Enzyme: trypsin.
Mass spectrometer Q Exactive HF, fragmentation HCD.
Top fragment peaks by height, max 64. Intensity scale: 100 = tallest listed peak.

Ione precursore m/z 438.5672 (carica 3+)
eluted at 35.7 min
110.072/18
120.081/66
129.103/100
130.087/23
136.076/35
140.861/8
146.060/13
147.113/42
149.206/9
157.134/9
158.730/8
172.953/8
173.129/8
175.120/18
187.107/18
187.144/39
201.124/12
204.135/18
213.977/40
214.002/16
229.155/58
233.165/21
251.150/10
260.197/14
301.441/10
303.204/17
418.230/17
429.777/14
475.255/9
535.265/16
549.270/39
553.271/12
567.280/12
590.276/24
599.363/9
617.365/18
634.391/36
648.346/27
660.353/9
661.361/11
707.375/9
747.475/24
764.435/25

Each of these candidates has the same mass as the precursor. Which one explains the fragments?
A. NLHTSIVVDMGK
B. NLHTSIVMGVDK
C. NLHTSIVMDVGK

NLHTSIVMDVGK, listed as C.

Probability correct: 99%
Annotation:
* 129.10 = y1-H2O
* 147.11 = y1
* 549.27 = y5
* 648.35 = y6
* 130.09 = y1-NH3
* 187.11 = y2-NH3
* 204.14 = y2
* 110.07 = imm(H)
* 303.20 = y3
* 418.23 = y4
* 535.27 = b5-H2O
* 553.27 = b5
* 475.26 = y9²⁺